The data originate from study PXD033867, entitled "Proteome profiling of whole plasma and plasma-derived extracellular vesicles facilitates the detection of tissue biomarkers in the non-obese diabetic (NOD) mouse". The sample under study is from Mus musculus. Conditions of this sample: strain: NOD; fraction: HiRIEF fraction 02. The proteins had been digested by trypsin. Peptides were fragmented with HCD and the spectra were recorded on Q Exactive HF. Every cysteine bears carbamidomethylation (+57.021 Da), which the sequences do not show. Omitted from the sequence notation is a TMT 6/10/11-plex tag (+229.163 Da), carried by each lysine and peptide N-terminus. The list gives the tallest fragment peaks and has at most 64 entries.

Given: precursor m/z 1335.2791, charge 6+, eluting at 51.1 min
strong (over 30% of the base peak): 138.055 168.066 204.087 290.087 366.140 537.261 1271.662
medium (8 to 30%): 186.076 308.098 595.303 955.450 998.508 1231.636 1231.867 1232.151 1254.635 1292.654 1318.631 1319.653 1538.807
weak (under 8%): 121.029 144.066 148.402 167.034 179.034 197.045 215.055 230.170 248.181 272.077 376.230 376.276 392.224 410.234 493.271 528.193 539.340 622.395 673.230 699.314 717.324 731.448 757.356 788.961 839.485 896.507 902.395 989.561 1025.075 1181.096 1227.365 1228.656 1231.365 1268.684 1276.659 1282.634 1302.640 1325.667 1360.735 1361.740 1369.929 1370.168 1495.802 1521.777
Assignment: unknown
Neutral mass: 8005.631 Da